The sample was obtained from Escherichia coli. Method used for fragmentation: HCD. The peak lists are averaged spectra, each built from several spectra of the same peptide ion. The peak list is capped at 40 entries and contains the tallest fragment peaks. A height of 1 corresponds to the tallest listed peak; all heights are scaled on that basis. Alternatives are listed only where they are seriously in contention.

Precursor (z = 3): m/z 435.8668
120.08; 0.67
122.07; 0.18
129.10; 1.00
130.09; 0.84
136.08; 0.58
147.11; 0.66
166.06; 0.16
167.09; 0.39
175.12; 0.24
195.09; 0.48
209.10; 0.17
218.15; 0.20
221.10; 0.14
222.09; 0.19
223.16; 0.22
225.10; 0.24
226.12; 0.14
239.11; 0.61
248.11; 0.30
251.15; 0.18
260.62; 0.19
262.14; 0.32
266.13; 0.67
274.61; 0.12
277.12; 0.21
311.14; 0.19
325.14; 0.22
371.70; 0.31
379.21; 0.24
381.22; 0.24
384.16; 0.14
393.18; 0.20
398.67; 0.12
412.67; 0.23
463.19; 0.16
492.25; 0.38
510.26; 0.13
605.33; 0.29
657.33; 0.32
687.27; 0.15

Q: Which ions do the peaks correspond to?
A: 120.08 imm F, 129.10 y1-H2O, 130.09 y1-NH3, 136.08 imm Y, 147.11 y1, 209.10 internal-HA, 218.15 y2, 221.10 b2-H2O, 225.10 internal-SH, 239.11 b2, 277.12 internal-FE, 325.14 b6(2+), 381.22 y3, 398.67 b7(2+), 463.19 b8(2+), 492.25 y4-H2O, 510.26 y4, 657.33 y5

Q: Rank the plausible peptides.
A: THADSHFEYAK, probability 99%

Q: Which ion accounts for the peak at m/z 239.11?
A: m/z 239.11 is assigned as b2, that is, the first 2 residues (TH), charge 1+.

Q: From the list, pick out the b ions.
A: b2, b6, b7 and b8.

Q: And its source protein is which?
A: Uncharacterized oxidoreductase YhhX (yhhX, P46853), residues 73 to 83.